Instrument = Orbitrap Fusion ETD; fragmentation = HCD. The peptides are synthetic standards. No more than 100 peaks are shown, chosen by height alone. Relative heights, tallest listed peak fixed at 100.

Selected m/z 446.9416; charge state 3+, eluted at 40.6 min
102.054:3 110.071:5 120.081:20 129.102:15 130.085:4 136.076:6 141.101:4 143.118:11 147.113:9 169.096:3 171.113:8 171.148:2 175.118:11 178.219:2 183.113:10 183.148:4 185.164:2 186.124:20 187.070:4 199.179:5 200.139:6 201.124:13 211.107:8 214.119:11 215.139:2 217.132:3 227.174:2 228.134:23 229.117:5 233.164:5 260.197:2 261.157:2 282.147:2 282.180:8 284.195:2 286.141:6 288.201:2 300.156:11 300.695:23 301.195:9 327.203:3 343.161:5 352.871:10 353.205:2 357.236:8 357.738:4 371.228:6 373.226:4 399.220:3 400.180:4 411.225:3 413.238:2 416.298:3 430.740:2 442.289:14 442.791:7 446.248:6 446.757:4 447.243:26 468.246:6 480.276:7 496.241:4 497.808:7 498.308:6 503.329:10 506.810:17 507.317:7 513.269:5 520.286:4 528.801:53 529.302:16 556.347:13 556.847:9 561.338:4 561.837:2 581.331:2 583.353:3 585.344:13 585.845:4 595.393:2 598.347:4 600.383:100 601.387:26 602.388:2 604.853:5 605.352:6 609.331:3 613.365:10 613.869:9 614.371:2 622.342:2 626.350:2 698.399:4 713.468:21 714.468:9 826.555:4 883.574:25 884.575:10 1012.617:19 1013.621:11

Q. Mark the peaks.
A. y1 +R (175.118); y2 +I (288.201); y3 +K (416.298); y4 +S (503.329); y5 +P (600.383); y5++ (300.695); y6 +L (713.468); y6++ (357.236); y7 +L (826.555); y8 +G (883.574); y8++ (442.289); y9 +E (1012.617); y9++ (506.810); y10++ +V (556.347); y10+++ (371.228); y11++ +N (613.365); b2 +IN (228.134); b3 +V (327.203); b5 +EG (513.269); b6 +L (626.350); y5-NH3 (583.353); y9-H2O++ (497.808); y11-NH3++ (604.853); b2-NH3 (211.107); b5-NH3 (496.241); b6-NH3 (609.331); a2 (200.139); a6 (598.347); internal GL-CO (143.118); internal GL (171.113); internal NV-CO (186.124); internal EG (187.070); internal LL-CO (199.179); internal VE-CO (201.124); internal NV (214.119); internal LL (227.174); internal VE (229.117); internal EGL-H2O (282.147); internal GLL (284.195); internal VEG (286.141); internal EGL (300.156); internal NVE (343.161); internal VEGL (399.220); internal NVEG (400.180); internal EGLL (413.238); imm(E) (102.054); y5++ iso1 (301.195); y6++ iso1 (357.738); y8++ iso1 (442.791); y9-H2O++ iso1 (498.308); y9++ iso1 (507.317); y10++ iso1 (556.847); y5 iso1 (601.387); y5 iso2 (602.388); y11-NH3++ iso1 (605.352); y11++ iso1 (613.869); y11++ iso2 (614.371); y6 iso1 (714.468); y8 iso1 (884.575); y9 iso1 (1013.621)

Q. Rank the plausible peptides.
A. {"INVEGLLPSKIR": 0.99}